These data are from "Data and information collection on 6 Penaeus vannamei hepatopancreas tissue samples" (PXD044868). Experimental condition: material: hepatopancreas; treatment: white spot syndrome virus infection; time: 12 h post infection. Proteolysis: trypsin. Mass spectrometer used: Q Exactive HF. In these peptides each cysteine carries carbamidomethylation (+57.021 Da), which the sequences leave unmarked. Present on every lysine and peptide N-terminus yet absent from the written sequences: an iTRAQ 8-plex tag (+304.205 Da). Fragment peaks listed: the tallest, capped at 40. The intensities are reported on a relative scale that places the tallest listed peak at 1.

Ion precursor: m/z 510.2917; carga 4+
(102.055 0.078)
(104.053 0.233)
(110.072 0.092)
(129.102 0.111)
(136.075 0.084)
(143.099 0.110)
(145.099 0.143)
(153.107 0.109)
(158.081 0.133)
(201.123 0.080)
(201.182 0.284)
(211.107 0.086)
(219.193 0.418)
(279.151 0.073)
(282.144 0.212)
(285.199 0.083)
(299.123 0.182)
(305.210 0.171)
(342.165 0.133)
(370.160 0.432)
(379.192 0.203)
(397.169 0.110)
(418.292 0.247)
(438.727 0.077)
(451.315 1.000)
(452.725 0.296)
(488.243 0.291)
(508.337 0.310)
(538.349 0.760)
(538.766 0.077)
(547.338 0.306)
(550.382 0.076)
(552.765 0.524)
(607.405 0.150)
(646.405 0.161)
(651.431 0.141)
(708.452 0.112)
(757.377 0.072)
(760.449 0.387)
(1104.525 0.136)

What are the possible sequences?
HDAEFAEILTGVK (prob. 99%)

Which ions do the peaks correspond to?
102.055 -> imm(E), 110.072 -> imm(H), 279.151 -> b2++, 305.210 -> whole tag, 379.192 -> b4++, 451.315 -> y1, 452.725 -> b5++, 488.243 -> b6++, 550.382 -> y2, 552.765 -> b7++, 607.405 -> y3, 708.452 -> y4, 757.377 -> b4, 1104.525 -> b7

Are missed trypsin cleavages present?
Count: 0.

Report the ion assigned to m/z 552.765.
Peak at m/z 552.765, assigned b7++: the first 7 residues (HDAEFAE), charge 2+.